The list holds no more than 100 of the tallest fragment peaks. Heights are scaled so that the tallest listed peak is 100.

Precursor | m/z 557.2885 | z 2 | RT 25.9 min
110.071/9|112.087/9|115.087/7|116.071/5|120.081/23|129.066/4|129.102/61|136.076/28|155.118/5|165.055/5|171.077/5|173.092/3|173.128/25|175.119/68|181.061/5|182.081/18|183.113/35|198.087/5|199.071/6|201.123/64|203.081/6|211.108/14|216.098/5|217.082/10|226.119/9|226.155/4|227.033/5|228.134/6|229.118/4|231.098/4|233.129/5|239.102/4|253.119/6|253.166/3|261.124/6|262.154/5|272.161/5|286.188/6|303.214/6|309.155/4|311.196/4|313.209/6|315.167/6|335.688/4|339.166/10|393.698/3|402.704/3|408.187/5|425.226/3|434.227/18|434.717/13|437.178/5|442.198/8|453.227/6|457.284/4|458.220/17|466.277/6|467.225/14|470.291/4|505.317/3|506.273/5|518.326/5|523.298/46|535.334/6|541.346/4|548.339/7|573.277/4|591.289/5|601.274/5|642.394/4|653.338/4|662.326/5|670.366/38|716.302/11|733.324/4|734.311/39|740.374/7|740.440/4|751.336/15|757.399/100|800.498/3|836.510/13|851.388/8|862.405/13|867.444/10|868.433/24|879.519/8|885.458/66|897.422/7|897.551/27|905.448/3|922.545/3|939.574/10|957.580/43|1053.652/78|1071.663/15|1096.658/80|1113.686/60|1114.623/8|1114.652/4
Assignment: EVQSFGYKR
Match probability: 0.99
Mods: none; Formula: C50H76N14O15; From protein: Collectin-12 (COLEC12, Q5KU26); Position in protein: 10-18; Organism: Homo sapiens; Neutral mass: 1112.562 Da; Residues whose order the peaks leave open: E1-V2
Interpreted peaks:
112.087,immonium R-NH3
120.081,immonium F
136.076,immonium Y
175.119,y1
201.123,a2
211.108,b2-H2O
229.118,b2
262.154,y4^2
286.188,y2-NH3
303.214,y2
315.167,internal-VQS
335.688,y5^2
339.166,b3-H2O
434.227,y7-H2O^2
434.717,y7-NH3^2
466.277,y3
506.273,y4-NH3
523.298,y4
653.338,y5-NH3
670.366,y5
740.374,y6-NH3
757.399,y6
867.444,y7-H2O
868.433,y7-NH3
885.458,y7

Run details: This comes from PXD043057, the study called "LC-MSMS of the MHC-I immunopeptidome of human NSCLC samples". Organism of origin: Homo sapiens. Conditions of this sample: material: lung tumor tissue; clinical group: non-small cell lung carcinoma; extract: MHC class I immunoprecipitation (W6/32), eluted peptides. The peptides were measured without protease digestion. The experiment used orbitrap as its mass spectrometer.